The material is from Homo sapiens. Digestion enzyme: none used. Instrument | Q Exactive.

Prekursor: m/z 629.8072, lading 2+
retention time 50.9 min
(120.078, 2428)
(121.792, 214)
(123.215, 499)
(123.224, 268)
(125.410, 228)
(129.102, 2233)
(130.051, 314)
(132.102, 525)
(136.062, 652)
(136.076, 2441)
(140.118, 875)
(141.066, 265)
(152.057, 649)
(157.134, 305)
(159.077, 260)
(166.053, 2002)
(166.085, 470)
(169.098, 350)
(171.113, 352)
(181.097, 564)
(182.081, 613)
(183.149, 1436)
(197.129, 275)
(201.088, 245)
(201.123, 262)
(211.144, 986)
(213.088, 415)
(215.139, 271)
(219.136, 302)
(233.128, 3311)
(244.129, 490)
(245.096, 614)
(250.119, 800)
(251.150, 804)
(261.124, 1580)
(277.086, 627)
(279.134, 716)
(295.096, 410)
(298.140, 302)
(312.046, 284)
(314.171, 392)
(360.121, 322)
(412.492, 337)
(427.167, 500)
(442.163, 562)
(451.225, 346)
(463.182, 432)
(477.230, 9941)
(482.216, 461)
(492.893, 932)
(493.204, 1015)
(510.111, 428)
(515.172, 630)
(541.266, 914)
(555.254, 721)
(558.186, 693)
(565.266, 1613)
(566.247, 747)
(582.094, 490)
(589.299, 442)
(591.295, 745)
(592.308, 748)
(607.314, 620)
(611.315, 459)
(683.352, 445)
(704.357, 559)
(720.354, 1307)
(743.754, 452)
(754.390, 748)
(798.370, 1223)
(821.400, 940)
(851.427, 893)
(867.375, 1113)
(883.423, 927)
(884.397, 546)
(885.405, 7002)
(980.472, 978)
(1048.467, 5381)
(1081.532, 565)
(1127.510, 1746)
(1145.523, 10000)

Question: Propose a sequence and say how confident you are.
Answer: IPYSDKLFEM[Oxidation] (0.99)

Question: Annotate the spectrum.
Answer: y1 at 166.05, y2 at 295.10, y3 at 442.16, y4 at 555.25, y5 at 683.35, y6 at 798.37, y7 at 885.41, y8 at 1048.47, y9 at 1145.52, b2 at 211.14, b6 at 704.36, y2-H2O at 277.09, y7-CH4SO at 821.40, y9-H2O at 1127.51, a2 at 183.15, int(PY-CO) at 233.13, int(DK) at 244.13, int(PY) at 261.12, int(PYSD) at 463.18, immonium F at 120.08, immonium Y at 136.08

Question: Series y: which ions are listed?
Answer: y1, y2, y3, y4, y5, y6, y7, y8 and y9.

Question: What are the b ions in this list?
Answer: b2 and b6.

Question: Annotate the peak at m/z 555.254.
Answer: At m/z 555.254: y4, corresponding to the last 4 residues (LFEM), charge 1+.